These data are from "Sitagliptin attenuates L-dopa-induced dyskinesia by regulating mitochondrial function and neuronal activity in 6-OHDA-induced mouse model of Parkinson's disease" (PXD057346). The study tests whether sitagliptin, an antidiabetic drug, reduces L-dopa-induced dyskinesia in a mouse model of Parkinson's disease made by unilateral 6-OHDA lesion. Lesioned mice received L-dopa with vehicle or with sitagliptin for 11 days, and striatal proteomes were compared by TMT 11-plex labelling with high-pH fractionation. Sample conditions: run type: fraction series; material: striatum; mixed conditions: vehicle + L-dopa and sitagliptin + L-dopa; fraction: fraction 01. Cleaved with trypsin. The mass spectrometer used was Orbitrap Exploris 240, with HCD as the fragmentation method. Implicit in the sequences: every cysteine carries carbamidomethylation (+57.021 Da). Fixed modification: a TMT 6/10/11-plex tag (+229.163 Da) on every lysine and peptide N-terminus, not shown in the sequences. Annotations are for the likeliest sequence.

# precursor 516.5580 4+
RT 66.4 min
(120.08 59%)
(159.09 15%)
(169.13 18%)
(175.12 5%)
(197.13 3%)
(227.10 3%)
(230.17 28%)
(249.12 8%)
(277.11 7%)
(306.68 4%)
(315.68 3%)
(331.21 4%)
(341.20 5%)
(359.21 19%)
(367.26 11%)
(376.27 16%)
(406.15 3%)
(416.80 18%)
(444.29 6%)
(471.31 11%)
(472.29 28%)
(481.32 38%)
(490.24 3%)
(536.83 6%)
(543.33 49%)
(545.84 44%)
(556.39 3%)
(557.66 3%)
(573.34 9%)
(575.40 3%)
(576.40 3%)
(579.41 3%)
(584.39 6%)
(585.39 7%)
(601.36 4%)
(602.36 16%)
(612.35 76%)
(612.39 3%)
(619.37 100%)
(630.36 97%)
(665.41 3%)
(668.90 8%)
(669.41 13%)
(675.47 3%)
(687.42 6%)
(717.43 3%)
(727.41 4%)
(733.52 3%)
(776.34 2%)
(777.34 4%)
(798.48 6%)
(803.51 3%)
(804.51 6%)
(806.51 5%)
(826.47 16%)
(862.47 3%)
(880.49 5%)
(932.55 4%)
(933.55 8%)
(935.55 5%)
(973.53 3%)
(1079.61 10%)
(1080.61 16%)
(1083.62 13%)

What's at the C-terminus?
Lysine, symbol K.

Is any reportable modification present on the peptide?
No, none to report.

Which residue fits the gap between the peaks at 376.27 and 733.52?
The peaks are 357.25 apart, matching lysine (K) with a TMT 6/10/11-plex tag with residue mass 357.26.

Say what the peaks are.
y6++ at 619.37 | b4 at 630.36 | b4-H2O at 612.35 | immonium F at 120.08 | b3 at 543.33 | y5++ at 545.84 | y4++ at 481.32 | intact tag at 230.17 | b2 at 472.29 | b1 at 359.21 | int(PV-CO) at 169.13 | y3++ at 416.80 | b6 at 826.47 | a4 at 602.36 | y1 at 376.27 | y7++ 13C at 669.41 | y2++ at 367.26 | int(FE-CO) at 249.12 | y7++ at 668.90 | int(FE) at 277.11 | a2 at 444.29 | y5-H2O++ at 536.83 | a6 at 798.48 | b5 at 727.41 | a1 at 331.21 | y2 at 733.52 | y8++ at 717.43 | int(PV) at 197.13 | b7 at 973.53 | int(FEE) at 406.15

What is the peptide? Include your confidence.
ELASPVFEEVKK, probability 0.99

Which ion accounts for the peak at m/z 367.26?
Peak m/z 367.26 -> y2++: the last 2 residues (KK), charge 2+.

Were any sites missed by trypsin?
Yes, 1: after K11.